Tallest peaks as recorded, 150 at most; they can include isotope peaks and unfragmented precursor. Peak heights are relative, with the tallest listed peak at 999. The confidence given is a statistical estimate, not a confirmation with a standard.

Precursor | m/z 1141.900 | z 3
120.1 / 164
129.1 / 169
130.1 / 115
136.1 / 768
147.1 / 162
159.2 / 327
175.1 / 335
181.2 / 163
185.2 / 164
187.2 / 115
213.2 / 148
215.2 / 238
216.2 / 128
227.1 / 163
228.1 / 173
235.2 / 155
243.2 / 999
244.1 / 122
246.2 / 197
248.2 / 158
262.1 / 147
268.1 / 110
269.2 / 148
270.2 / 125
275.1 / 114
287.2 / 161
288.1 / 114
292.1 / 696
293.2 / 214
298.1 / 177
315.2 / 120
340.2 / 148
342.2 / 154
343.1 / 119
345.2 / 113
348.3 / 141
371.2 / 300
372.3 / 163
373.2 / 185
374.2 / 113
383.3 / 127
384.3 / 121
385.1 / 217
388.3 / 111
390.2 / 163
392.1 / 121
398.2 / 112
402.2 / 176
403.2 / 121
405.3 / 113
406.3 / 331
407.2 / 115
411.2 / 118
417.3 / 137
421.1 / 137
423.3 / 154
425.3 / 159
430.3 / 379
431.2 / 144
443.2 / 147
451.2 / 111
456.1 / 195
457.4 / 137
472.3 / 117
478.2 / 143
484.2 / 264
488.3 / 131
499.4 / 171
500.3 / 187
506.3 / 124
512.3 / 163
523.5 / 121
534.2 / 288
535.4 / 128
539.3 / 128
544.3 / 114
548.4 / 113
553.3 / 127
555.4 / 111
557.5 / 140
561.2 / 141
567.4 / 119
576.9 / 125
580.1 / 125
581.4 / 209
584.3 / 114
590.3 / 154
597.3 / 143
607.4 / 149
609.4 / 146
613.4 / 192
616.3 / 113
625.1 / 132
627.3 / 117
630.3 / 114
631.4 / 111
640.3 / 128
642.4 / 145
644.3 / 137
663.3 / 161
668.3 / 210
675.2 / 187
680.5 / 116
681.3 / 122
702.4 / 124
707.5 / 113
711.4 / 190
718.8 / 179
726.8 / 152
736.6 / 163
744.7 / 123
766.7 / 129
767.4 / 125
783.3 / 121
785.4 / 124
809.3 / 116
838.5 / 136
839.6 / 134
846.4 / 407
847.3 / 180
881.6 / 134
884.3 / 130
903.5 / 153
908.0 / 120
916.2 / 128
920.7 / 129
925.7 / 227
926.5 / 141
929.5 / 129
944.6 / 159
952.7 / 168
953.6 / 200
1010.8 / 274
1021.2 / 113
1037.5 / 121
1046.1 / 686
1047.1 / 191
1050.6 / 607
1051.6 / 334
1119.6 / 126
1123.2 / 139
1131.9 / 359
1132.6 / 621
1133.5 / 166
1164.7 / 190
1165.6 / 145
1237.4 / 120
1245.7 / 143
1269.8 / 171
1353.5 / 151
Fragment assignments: 175.1 y1, 425.3 y3, 581.4 y5, 767.4 y7, 1050.6 y10, 1165.6 y11, 846.4 y16²⁺, 953.6 y18²⁺, 1010.8 y19²⁺, 1046.1 y20²⁺, 1131.9 y22²⁺, 243.2 b2, 406.3 b3, 534.2 b4, 702.4 b5-H2O, 506.3 y4-H2O or a4, 136.1 imm. Y, 159.2 imm. W, 535.4 b4 M+1, 1051.6 y10 M+1
ID: LEYQWTNNIGNANTIGTRPDN[Deamidated]GLLSVGVSYR
Confidence: 85%
Modifications: deamidation on N21
Formula: C149H231N43O50
Calculated monoisotopic mass: 3422.6855 Da
Intensity explained: 26%
Neutral mass: 3422.678 Da
Residues the ladder does not order: L1-E2, W5-I9, G10-N11, T14-I15, G16-D20, G22-L24, S25-V26, G27-V28, S29-Y30

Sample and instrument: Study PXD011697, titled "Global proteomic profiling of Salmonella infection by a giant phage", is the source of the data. Sample species: Salmonella phage SPN3US. Recorded for this sample: material: cells; medium: M9CA medium with glucose. The proteins had been digested by trypsin. The measurements were made on Orbitrap Fusion Lumos. The fragment scans are low resolution (about ±0.5 m/z).